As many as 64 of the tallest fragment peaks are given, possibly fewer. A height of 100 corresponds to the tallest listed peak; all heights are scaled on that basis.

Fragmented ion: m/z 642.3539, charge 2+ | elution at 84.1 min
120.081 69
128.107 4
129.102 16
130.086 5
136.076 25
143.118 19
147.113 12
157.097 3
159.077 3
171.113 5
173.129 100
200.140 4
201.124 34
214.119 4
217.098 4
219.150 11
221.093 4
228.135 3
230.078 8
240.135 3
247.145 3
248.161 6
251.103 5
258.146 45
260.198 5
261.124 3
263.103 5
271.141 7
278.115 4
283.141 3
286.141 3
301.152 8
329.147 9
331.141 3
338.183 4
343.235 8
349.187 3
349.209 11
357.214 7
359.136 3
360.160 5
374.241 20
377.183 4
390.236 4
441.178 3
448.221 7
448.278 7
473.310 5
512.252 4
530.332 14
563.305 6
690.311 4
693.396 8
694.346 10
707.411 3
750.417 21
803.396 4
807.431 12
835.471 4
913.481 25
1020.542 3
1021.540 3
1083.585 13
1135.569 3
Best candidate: TVGIYGYGVNLK (0.99)
Mods: none
Formula: C60H94N14O17
Monoisotopic mass: 1282.6921 Da
Error: +0.9 ppm
Matched intensity: 62%
Observed mass: 1282.693 Da
Fragment ions: y1 +K = 147.113, y2 +L = 260.198, y3 +N = 374.241, y4 +V = 473.310, y5 +G = 530.332, y6 +Y = 693.396, y7 +G = 750.417, y8 +Y = 913.481, y10 +GI = 1083.585, b2 +TV = 201.124, b3 +G = 258.146, y1-H2O = 129.102, y1-NH3 = 130.086, y3-NH3 = 357.214, b3-H2O = 240.135, a2 = 173.129, int. GI-CO = 143.118, int. VG = 157.097, int. GI = 171.113, int. NL-CO = 200.140, int. VN = 214.119, int. YG = 221.093, int. NL = 228.135, int. GVN = 271.141, int. GYG = 278.115, int. GYGV = 377.183, int. YGYG = 441.178, Y immonium = 136.076

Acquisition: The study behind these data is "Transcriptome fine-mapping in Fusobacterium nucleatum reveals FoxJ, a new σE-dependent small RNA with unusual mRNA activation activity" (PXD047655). The sample material stems from Fusobacterium nucleatum subsp. nucleatum ATCC 23726. Sample details: strain: ATCC 23726; material: cells; genome: NZ_CP028109.1. Protease: trypsin. Instrument: Orbitrap Fusion; fragmentation: HCD.